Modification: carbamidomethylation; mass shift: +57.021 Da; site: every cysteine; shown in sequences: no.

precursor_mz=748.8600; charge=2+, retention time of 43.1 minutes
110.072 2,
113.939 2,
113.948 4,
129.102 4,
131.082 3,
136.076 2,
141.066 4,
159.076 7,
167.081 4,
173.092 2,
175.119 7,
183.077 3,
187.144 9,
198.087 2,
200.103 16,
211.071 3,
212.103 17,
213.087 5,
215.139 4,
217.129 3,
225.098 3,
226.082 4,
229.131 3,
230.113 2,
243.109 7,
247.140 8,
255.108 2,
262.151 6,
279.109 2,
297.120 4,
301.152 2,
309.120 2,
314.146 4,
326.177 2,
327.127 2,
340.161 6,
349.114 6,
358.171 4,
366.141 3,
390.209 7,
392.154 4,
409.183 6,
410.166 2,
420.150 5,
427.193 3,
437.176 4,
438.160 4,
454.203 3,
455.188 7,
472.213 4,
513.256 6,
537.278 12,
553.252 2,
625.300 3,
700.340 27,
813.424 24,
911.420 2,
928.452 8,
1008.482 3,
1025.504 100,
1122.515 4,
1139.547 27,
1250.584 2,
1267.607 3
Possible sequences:
1. GTAQNPDIYFQSR: 99%
Calculated mass: 1495.7056 Da | Explained intensity: 76% | Bonds covered: 11 of 12 | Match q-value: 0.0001 | Precursor neutral mass: 1495.705 Da | Residues the ladder does not order: G1-T2
Peaks accounted for: 1025.504 y8, 1139.547 y9, 700.340 y5, 813.424 y6, 212.103 b3-18, 200.103 int(AQ), 537.278 y4, 928.452 y7, 390.209 y3, 175.119 y1, 159.076 b2, 455.188 b5-17, 243.109 int(QN), 262.151 y2, 340.161 b4-18, 513.256 y8(2+), 213.087 int(PD), 472.213 b5, 141.066 b2-18, 314.146 int(AQN), 1122.515 y9-17, 358.171 b4, 454.203 b5-18, 131.082 a2, 625.300 y10-18(2+), 1008.482 y8-17, 1267.607 y10, 1250.584 y10-17, 230.113 b3, 136.076 Y immonium, 173.092 int(TA), 327.127 int(NPD), 301.152 int(TAQ), 911.420 y7-17

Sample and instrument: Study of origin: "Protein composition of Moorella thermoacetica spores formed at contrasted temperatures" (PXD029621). Source species: Moorella thermoacetica ATCC 39073. Sample details: strain: ATCC 39073; material: spores; treatment: sporulation at 55 °C; medium: meat liver agar; extract: total spore protein extract. The protease here was trypsin. Fragmentation was carried out by HCD, with Exactive Plus as the instrument.